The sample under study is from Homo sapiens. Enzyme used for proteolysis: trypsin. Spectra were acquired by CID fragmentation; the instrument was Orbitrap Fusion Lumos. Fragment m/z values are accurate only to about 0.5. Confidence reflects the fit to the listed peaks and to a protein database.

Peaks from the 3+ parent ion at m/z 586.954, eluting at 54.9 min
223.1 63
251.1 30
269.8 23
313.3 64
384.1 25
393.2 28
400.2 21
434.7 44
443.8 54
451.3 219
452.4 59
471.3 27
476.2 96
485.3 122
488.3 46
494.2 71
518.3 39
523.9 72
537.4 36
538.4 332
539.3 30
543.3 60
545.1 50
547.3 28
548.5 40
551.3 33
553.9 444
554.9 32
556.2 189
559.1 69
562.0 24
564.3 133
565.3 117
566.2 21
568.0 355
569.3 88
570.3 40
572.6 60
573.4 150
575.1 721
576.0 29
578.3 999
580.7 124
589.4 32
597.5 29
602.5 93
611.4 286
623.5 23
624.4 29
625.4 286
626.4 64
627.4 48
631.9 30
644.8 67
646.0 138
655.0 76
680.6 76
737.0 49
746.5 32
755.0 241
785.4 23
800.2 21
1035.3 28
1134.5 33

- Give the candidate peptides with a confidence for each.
  SYC[Methylthio]AEIAHNVSSK[TMTpro] (almost certain, 99%)

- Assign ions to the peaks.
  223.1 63 a2
251.1 30 b2
269.8 23 unknown
313.3 64 unknown
384.1 25 unknown
393.2 28 unknown
400.2 21 b3
434.7 44 unknown
443.8 54 unknown
451.3 219 y1
452.4 59 y1 isotope
471.3 27 b4
476.2 96 unknown
485.3 122 unknown
488.3 46 y6 2+
494.2 71 unknown
518.3 39 b9 2+
523.9 72 y7 2+
537.4 36 unknown
538.4 332 y2
539.3 30 y2 isotope
543.3 60 unknown
545.1 50 unknown
547.3 28 unknown
548.5 40 unknown
551.3 33 unknown
553.9 444 unknown
554.9 32 unknown
556.2 189 unknown
559.1 69 unknown
562.0 24 unknown
564.3 133 unknown
565.3 117 unknown
566.2 21 unknown
568.0 355 b10 2+
569.3 88 unknown
570.3 40 unknown
572.6 60 unknown
573.4 150 unknown
575.1 721 unknown
576.0 29 unknown
578.3 999 unknown
580.7 124 y8 2+
589.4 32 unknown
597.5 29 unknown
602.5 93 b11-H2O 2+
611.4 286 b11 2+
623.5 23 unknown
624.4 29 unknown
625.4 286 y3
626.4 64 y3 isotope
627.4 48 unknown
631.9 30 unknown
644.8 67 unknown
646.0 138 b12-H2O 2+
655.0 76 b12 2+
680.6 76 y10 2+
737.0 49 unknown
746.5 32 unknown
755.0 241 y11 2+
785.4 23 unknown
800.2 21 unknown
1035.3 28 b9
1134.5 33 b10